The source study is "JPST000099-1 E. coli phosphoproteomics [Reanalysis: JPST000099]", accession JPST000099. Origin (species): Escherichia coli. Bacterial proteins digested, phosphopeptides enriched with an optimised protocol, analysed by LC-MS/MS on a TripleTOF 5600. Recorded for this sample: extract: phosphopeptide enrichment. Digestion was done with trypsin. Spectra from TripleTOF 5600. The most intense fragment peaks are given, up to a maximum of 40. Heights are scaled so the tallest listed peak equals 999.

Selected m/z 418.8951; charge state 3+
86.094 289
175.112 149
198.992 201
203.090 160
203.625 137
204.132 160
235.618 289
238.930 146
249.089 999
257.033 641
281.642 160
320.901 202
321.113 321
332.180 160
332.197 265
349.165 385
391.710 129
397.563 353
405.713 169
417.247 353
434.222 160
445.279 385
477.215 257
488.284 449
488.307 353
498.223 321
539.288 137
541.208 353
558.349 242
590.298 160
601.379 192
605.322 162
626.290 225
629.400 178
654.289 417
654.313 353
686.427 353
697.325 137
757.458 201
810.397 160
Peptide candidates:
1. RM(ox)GHAGAIIAGGK | 99%
Molecular formula: C52H91N19O15S
Calculated mass: 1253.6663 Da
Mass error: -2.2 ppm
Explained intensity: 33%
Backbone bonds with an ion: 7 of 12
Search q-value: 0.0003
Source protein: Succinate--CoA ligase [ADP-forming] subunit alpha (sucD, P0AGF1)
Organism: Escherichia coli
Residues whose order the peaks leave open: R1-H4, A10-G11, G12-K13
Interpreted peaks: imm. L/I at 86.094, y2 at 204.132, y4 at 332.197, b7++ at 349.165, precursor-CH4SO+++ at 397.563, b8++ at 405.713, y5 at 445.279, b4 at 498.223, b6 at 626.290, y7 at 629.400, y8 at 686.427, b7 at 697.325, y9 at 757.458, b8 at 810.397